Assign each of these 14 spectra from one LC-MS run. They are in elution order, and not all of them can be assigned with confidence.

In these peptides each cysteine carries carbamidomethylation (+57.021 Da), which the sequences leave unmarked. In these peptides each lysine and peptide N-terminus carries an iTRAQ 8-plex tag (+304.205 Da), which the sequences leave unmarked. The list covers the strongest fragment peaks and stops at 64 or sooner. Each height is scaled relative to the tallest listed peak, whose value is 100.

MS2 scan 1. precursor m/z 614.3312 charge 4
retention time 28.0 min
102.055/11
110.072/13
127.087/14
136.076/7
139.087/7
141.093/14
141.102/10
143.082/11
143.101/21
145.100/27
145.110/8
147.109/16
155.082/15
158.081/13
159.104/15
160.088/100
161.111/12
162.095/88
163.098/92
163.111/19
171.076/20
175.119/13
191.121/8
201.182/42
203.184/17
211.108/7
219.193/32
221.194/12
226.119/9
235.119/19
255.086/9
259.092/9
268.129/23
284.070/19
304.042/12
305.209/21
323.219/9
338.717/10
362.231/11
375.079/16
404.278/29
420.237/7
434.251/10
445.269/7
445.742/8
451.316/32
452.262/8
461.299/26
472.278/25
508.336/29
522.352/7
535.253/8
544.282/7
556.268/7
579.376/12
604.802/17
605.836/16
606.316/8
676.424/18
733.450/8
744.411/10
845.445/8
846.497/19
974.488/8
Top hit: TGP(+15.99)P(+15.99)GPSGISGPP(+15.99)GPP(+15.99)GPAGK
Assignment confidence: 15%
Other contenders: TGPP(+15.99)GP(+15.99)SGISGPP(+15.99)GPP(+15.99)GPAGK (15%)
These differ only in where the modification sits.
Precursor neutral mass: 2453.296 Da
Interpreted peaks, assuming the first: whole tag at 305.209; y4(2+) at 338.717; b2-H2O at 445.269; y1 at 451.316; y7(2+) at 472.278; y2 at 508.336; y3 at 579.376; y10(2+) at 605.836; y4 at 676.424; y5 at 733.450; y6 at 846.497

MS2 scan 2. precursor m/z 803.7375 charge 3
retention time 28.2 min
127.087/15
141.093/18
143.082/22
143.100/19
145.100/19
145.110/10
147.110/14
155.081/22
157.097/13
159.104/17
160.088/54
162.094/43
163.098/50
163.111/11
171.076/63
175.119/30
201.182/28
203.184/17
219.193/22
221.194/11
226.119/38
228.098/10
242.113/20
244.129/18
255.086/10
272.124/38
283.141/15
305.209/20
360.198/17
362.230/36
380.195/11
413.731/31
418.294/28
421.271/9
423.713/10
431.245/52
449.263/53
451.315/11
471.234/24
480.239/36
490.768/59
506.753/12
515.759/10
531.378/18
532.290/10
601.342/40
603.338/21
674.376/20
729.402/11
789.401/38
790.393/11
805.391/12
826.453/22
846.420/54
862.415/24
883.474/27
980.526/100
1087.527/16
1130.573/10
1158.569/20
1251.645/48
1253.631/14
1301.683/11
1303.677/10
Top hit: GSPGADGP(+15.99)AGAP(+15.99)GTPGPQGIAGQR
Assignment confidence: 75%
Precursor neutral mass: 2408.191 Da
Interpreted peaks: PG-CO internal at 127.087; GP(+15.99)-CO internal at 143.082; PG internal at 155.081; GP(+15.99) internal at 171.076; y1 at 175.119; PQ internal at 226.119; SPG internal at 242.113; P(+15.99)GT internal at 272.124; GPQ internal at 283.141; y3 at 360.198; b1 at 362.230; PGPQ internal at 380.195; y8(2+) at 413.731; a2 at 421.271; b2 at 449.263; y10(2+) at 490.768; y11-H2O(2+) at 532.290; y6 at 601.342; b4 at 603.338; b5 at 674.376; y7 at 729.402; b6 at 789.401; y8 at 826.453; b7 at 846.420; y9 at 883.474; y10 at 980.526; b10 at 1087.527; a11 at 1130.573; b11 at 1158.569; y13 at 1251.645

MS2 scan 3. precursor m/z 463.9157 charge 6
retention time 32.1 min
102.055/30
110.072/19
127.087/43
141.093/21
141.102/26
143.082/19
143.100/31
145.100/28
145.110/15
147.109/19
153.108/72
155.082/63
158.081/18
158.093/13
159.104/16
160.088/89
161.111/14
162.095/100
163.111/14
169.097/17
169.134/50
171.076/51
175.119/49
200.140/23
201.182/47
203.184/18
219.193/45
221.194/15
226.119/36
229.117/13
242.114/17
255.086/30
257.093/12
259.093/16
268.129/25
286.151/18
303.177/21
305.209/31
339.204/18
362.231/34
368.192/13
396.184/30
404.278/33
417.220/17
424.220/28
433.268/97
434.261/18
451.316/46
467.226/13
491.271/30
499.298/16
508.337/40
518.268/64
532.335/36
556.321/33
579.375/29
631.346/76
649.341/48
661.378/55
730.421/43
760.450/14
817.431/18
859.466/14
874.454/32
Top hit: GETGPAGRPGEVGPPGPPGPAGEK selected as M+2
Assignment confidence: 55%
Precursor neutral mass: 2777.451 Da (M+2 peak)
Interpreted peaks: immonium E at 102.055; whole tag at 305.209; b1 at 362.231; y1 at 451.316; b2 at 491.271; b4 at 649.341; b6 at 817.431; b7 at 874.454

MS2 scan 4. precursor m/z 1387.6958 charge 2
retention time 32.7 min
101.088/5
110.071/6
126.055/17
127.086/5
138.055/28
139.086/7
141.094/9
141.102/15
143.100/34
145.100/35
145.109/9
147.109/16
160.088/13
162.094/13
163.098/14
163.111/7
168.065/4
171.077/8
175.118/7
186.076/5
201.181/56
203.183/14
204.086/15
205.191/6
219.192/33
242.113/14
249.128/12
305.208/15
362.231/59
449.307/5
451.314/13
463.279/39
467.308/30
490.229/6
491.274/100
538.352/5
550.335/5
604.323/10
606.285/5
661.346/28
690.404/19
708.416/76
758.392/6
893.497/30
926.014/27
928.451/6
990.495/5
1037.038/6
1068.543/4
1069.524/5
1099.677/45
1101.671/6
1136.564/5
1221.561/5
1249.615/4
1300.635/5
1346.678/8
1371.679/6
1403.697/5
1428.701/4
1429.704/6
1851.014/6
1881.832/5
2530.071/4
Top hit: GEP(+15.99)GPP(+15.99)GPAGFAGP(+15.99)P(+15.99)GADGQP(+15.99)GAK
Assignment confidence: 40%
Precursor neutral mass: 2773.377 Da
Interpreted peaks: AGP(+15.99) internal at 242.113; whole tag at 305.208; b1 at 362.231; y1 at 451.314; a2 at 463.279; b2 at 491.274; b3 at 604.323; b4 at 661.346; b5 at 758.392; b7 at 928.451; b11 at 1300.635; y11 at 1346.678; b12 at 1371.679; y12 at 1403.697; b13 at 1428.701; b13+i at 1429.704

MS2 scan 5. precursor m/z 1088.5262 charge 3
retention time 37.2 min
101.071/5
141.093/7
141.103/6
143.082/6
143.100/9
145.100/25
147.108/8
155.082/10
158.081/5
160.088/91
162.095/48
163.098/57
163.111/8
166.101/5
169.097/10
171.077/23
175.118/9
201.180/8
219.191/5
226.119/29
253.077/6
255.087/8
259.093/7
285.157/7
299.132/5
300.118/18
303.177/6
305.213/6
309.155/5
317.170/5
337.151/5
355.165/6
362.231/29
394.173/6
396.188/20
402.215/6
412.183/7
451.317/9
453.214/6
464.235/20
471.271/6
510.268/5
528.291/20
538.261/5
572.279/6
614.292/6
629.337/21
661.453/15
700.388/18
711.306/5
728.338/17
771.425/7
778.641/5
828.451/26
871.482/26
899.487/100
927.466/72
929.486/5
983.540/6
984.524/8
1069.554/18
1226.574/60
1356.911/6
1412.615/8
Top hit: GPP(+15.99)GAAGAP(+15.99)GPQGFQGPAGEP(+15.99)GEP(+15.99)GQTGPAGAR
Assignment confidence: 35%
Precursor neutral mass: 3262.557 Da
Interpreted peaks: immonium Q at 101.071; PA-CO internal at 141.103; AA internal at 143.082; GP internal at 155.082; PA internal at 169.097; P(+15.99)G internal at 171.077; y1 at 175.118; PQ internal at 226.119; P(+15.99)GQ internal at 299.132; GEP(+15.99) internal at 300.118; y3 at 303.177; whole tag at 305.213; b1 at 362.231; P(+15.99)GPQ internal at 396.188; y10(2+) at 464.235; y5 at 471.271; y6 at 528.291; y7 at 629.337; b5 at 700.388; b6 at 771.425; b7 at 828.451; b8 at 899.487; y10 at 927.466; b10 at 1069.554; y13 at 1226.574

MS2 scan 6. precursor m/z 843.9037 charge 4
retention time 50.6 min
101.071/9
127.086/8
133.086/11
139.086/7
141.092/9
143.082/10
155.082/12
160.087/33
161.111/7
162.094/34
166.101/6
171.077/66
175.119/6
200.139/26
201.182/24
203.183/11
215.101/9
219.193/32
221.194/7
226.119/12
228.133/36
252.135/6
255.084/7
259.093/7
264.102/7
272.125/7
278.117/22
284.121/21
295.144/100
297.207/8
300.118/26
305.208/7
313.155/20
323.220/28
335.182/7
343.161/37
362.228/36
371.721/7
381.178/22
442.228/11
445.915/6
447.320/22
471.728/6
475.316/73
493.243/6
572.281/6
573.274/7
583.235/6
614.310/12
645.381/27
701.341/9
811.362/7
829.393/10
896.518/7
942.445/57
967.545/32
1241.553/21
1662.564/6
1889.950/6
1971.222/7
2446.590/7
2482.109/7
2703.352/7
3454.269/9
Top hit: GLP(+15.99)GPPGAP(+15.99)GPQGFQGPPGEP(+15.99)GEP(+15.99)GASGPMGPR
Assignment confidence: 30%
Precursor neutral mass: 3371.586 Da
Interpreted peaks: immonium Q at 101.071; y1 at 175.119; PGA internal at 226.119; GPP internal at 252.135; PGE internal at 284.121; GEP(+15.99) internal at 300.118; b1 at 362.228; PPGE internal at 381.178; a2 at 447.320; y10(2+) at 471.728; b2 at 475.316; PGEP(+15.99)GE internal at 583.235; y6 at 614.310; b4 at 645.381; y7 at 701.341; y17(2+) at 811.362; y9 at 829.393; b7 at 896.518; y10 at 942.445; b8 at 967.545; y13 at 1241.553

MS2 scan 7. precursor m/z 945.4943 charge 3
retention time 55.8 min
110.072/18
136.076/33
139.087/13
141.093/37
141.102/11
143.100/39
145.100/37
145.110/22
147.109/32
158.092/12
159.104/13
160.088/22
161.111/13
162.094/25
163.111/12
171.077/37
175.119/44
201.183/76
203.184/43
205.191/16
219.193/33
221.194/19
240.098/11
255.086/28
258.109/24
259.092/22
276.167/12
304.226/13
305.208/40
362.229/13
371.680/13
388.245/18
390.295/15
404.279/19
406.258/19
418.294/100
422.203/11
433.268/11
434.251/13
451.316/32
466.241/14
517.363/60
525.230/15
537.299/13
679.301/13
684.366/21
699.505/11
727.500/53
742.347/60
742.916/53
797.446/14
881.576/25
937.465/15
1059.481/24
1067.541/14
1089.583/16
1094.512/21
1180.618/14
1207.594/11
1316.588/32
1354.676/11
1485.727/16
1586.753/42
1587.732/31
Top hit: IVPLPGPP(+15.99)GAEGLP(+15.99)GSP(+15.99)GFP(+15.99)GPQGDR
Assignment confidence: 35%
Precursor neutral mass: 2833.461 Da
Interpreted peaks: y1-NH3 at 158.092; y1 at 175.119; GAE-H2O internal at 240.098; GAE internal at 258.109; y7(2+) at 371.680; a1 at 390.295; b1 at 418.294; PGPP(+15.99)G internal at 422.203; b2 at 517.363; PP(+15.99)GAEG internal at 525.230; a4 at 699.505; b4 at 727.500; y7 at 742.347; b6 at 881.576; y10 at 1059.481; y13 at 1316.588

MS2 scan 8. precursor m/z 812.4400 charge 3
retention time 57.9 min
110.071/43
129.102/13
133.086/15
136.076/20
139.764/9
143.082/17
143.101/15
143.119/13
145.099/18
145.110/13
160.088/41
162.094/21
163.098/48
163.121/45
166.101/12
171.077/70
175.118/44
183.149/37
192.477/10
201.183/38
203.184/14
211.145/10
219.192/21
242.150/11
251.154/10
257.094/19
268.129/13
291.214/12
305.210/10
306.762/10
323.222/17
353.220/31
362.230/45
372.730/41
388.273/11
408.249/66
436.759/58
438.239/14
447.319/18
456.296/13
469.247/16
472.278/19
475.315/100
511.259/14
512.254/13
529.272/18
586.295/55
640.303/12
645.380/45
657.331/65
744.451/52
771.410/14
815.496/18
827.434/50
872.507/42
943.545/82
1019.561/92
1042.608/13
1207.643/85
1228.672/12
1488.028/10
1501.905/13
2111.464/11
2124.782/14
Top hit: GLP(+15.99)GVAGAVGEP(+15.99)GPLGIAGP(+15.99)P(+15.99)GAR
Assignment confidence: 70%
Precursor neutral mass: 2434.298 Da
Interpreted peaks: P(+15.99)G-CO internal at 143.082; P(+15.99)G internal at 171.077; y1 at 175.118; PL-CO internal at 183.149; PL internal at 211.145; GIA internal at 242.150; P(+15.99)GP internal at 268.129; whole tag at 305.210; b1 at 362.230; a2 at 447.319; b2 at 475.315; y5-NH3 at 512.254; y5 at 529.272; y6 at 586.295; y7-NH3 at 640.303; b4 at 645.380; y7 at 657.331; b5 at 744.451; b6 at 815.496; y9 at 827.434; b7 at 872.507; b8 at 943.545; b9 at 1042.608; y13 at 1207.643; b11 at 1228.672

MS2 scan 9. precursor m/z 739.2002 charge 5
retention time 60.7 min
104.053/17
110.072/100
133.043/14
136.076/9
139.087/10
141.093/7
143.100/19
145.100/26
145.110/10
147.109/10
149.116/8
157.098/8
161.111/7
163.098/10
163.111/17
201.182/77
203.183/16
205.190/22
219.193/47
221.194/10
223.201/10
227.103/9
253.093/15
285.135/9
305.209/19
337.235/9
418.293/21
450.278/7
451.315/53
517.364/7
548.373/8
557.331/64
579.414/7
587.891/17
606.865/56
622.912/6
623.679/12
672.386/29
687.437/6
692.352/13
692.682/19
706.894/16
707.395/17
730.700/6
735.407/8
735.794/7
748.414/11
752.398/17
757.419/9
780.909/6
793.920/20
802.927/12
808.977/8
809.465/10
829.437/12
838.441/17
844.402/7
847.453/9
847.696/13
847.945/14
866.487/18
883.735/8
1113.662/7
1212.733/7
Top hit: LVRPEVDVMCTAFHDNEETFLKK selected as M+1
Assignment confidence: 98%
Backbone bonds with an ion: 16 of 22 | Precursor neutral mass: 3690.965 Da (M+1 peak) | Stretches of unproven order: P4-E5, V6-D7, N16-E17, T19-K22
Interpreted peaks: immonium M at 104.053; immonium H at 110.072; immonium C(cam) at 133.043; PE internal at 227.103; HD internal at 253.093; FH internal at 285.135; b3(2+) at 337.235; b1 at 418.293; b5(2+) at 450.278; y1 at 451.315; b2 at 517.364; b7(2+) at 557.331; b8(2+) at 606.865; y5(2+) at 622.912; y10(3+) at 623.679; b9(2+) at 672.386; y6(2+) at 687.437; b15(3+) at 692.352; b15(3+)+i at 692.682; prec-H2O(5+) at 735.407; b10(2+) at 752.398; b11-H2O(2+) at 793.920; b11(2+) at 802.927; y8(2+) at 808.977; b12-H2O(2+) at 829.437; b12(2+) at 838.441; y9(2+) at 866.487; b7 at 1113.662; b8 at 1212.733

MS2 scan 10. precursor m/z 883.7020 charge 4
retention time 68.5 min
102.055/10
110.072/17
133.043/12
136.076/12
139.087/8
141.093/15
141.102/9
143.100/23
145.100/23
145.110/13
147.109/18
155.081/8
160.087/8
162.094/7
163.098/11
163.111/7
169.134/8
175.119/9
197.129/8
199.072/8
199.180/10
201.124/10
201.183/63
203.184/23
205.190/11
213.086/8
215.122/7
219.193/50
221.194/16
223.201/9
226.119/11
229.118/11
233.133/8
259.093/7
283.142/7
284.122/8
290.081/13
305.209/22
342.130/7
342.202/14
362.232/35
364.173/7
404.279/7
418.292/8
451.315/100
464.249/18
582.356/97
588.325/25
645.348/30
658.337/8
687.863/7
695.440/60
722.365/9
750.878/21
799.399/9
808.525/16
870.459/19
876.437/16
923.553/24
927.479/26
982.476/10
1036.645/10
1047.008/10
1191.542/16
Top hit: GPEGPQGPPGHQGPPGPDECEILDIIMK selected as M+1
Assignment confidence: 99%
Backbone bonds with an ion: 19 of 27 | Precursor neutral mass: 3530.779 Da (M+1 peak) | Stretches of unproven order: P2-E3, P5-Q6, P8-H11, P15-G16, P17-D18, C20-E21
Interpreted peaks: immonium E at 102.055; immonium H at 110.072; immonium C(cam) at 133.043; GP internal at 155.081; LD-CO internal at 201.124; PD internal at 213.086; PQ internal at 226.119; LD internal at 229.118; GPQ internal at 283.142; PEG internal at 284.122; EC internal at 290.081; whole tag at 305.209; PDE internal at 342.130; ILD internal at 342.202; b1 at 362.232; y1 at 451.315; y2 at 582.356; b3 at 588.325; b4 at 645.348; b11(2+) at 658.337; y3 at 695.440; b12(2+) at 722.365; b13(2+) at 750.878; b14(2+) at 799.399; y4 at 808.525; b6 at 870.459; b16(2+) at 876.437; y5 at 923.553; b7 at 927.479; b18(2+) at 982.476; y6 at 1036.645; b19(2+) at 1047.008; b21(2+) at 1191.542

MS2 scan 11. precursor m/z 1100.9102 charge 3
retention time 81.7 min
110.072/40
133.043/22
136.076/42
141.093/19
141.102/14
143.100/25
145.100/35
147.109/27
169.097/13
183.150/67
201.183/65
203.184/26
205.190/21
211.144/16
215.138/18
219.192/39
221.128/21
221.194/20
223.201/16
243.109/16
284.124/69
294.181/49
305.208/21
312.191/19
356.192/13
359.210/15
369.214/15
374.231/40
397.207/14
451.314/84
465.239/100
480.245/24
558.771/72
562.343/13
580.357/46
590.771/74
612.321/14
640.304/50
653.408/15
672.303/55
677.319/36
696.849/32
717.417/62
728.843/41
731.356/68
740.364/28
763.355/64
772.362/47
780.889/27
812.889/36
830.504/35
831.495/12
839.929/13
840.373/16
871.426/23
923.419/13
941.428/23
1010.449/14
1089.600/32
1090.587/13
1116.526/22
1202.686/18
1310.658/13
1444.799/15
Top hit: RM(+15.99)PCAEDYLSVVLNQLCVLHEK selected as M+2
Assignment confidence: 65%
Other contenders: RMP(+15.99)CAEDYLSVVLNQLCVLHEK selected as M+2 (35%)
These differ only in where the modification sits.
Precursor neutral mass: 3299.709 Da (M+2 peak)
Interpreted peaks, assuming the first: immonium H at 110.072; immonium C(cam) at 133.043; immonium Y at 136.076; LNQ internal at 356.192; y3(2+) at 359.210; y1 at 451.314; y2-H2O at 562.343; y2 at 580.357; b7(2+) at 590.771; b8(2+) at 672.303; y3 at 717.417; b9(2+) at 728.843; b10-H2O(2+) at 763.355; b10(2+) at 772.362; b11-H2O(2+) at 812.889; y4 at 830.504; b12(2+) at 871.426; y6 at 1089.600; y7 at 1202.686; y9 at 1444.799

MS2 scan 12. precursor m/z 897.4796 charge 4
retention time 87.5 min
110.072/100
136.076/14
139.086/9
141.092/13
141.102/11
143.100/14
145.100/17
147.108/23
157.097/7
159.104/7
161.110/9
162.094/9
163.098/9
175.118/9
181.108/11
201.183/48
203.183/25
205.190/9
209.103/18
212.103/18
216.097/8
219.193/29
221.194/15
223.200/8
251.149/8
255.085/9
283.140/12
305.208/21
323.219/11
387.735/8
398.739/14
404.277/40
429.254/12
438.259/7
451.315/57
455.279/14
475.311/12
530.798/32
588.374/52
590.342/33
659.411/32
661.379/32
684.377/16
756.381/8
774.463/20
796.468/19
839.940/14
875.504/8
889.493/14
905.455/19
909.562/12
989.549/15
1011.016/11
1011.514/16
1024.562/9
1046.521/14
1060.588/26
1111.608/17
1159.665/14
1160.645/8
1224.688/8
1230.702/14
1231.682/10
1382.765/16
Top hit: VADALTNAVAHVD(-18.01)DMPNALSALSDLHAHK
Assignment confidence: 45%
Other contenders: VADALTNAVAHVDD(-18.01)MPNALSALSDLHAHK (45%)
These differ only in where the modification sits.
Precursor neutral mass: 3585.889 Da
Interpreted peaks, assuming the first: immonium H at 110.072; AH-CO internal at 181.108; AH internal at 209.103; PN internal at 212.103; TN internal at 216.097; LH internal at 251.149; PNA internal at 283.140; whole tag at 305.208; y4(2+) at 398.739; b1 at 404.277; y1 at 451.315; y5(2+) at 455.279; b2 at 475.311; y2 at 588.374; b3 at 590.342; y3 at 659.411; b4 at 661.379; b11(2+) at 684.377; b5 at 774.463; y4 at 796.468; b14(2+) at 839.940; b6 at 875.504; y14(2+) at 889.493; b15(2+) at 905.455; y5 at 909.562; b7 at 989.549; b17(2+) at 1011.016; b17(2+)+i at 1011.514; b18(2+) at 1046.521; b8 at 1060.588; y7 at 1111.608; b9 at 1159.665; y8 at 1224.688; b10 at 1230.702; y10 at 1382.765

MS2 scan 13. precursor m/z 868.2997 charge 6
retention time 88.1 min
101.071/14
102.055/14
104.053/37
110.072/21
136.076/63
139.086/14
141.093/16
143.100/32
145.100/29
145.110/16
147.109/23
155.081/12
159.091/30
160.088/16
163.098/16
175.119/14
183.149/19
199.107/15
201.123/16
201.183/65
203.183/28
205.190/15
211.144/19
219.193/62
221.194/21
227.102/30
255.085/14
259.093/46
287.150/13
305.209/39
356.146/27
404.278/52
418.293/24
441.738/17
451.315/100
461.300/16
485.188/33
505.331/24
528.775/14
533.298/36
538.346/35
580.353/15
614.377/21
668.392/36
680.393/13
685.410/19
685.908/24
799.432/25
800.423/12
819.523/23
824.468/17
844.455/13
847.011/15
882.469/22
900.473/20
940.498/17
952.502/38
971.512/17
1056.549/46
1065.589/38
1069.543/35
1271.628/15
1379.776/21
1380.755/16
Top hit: VTYMTAQGDPEEEVIGTVMVPGSQNNLLLKPLLPDTEYK selected as M+2
Assignment confidence: 65%
Other contenders: VTYMTAQGDPEEEVIGTVMVPGSQNN(+0.98)LLLKPLLPDTEYK selected as M+1 (10%); VTYMTAQGDPEEEVIGTVMVPGSQN(+0.98)NLLLKPLLPDTEYK selected as M+1 (10%)
Deamidation and a 13C precursor both add about 1 Da.
Precursor neutral mass: 5203.755 Da (M+2 peak)
Interpreted peaks, assuming the first: immonium Q at 101.071; immonium E at 102.055; immonium M at 104.053; immonium Y at 136.076; whole tag at 305.209; PEE internal at 356.146; b1 at 404.278; y1 at 451.315; PEEE internal at 485.188; b2 at 505.331; y6(2+) at 528.775; y2 at 614.377; b3 at 668.392; b4 at 799.432; y4 at 844.455; b5-H2O at 882.469; b5 at 900.473; b6 at 971.512; y6 at 1056.549; b9 at 1271.628; y9 at 1379.776

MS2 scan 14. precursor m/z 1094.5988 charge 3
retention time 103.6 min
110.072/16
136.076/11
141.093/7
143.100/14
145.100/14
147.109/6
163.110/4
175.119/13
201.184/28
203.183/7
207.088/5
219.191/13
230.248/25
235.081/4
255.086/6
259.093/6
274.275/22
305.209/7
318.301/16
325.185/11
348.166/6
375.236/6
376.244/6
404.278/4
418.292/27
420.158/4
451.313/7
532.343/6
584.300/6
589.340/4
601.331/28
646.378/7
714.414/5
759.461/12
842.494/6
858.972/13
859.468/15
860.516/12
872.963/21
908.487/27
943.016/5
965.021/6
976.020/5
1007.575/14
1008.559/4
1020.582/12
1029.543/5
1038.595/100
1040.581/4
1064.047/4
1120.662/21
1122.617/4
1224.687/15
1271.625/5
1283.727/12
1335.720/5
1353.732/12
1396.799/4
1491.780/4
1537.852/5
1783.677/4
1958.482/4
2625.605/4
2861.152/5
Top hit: LNNLTFLYLD(-18.01)HNALESVPLNLPESLR
Assignment confidence: 85%
Backbone bonds with an ion: 18 of 25 | Precursor neutral mass: 3280.775 Da | Stretches of unproven order: D10-N12, S16-V17, P18-N20, P22-E23, S24-L25
Interpreted peaks: immonium H at 110.072; immonium Y at 136.076; y1 at 175.119; D(-18.01)H-CO internal at 207.088; D(-18.01)H internal at 235.081; whole tag at 305.209; PLN internal at 325.185; LD(-18.01)H internal at 348.166; y3 at 375.236; b1 at 418.292; D(-18.01)HNA internal at 420.158; b2 at 532.343; y5-NH3 at 584.300; y5 at 601.331; b3 at 646.378; y6 at 714.414; b4 at 759.461; b5-H2O at 842.494; b5 at 860.516; b12(2+) at 872.963; b13(2+) at 908.487; b14(2+) at 965.021; b6 at 1007.575; y9-H2O at 1020.582; b15(2+) at 1029.543; y9 at 1038.595; b16-H2O(2+) at 1064.047; b7 at 1120.662; b17(2+) at 1122.617; y11 at 1224.687; b8 at 1283.727; y12-H2O at 1335.720; y12 at 1353.732; b9 at 1396.799; y14 at 1537.852

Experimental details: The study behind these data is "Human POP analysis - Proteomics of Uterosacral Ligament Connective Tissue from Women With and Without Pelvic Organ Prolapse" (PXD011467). The material is from Homo sapiens. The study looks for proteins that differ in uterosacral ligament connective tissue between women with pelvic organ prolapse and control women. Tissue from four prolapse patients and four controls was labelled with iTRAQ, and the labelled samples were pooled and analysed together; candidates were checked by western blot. Sample details: material: uterosacral ligament connective tissue. Proteolytic enzyme: trypsin. The data come from Q Exactive.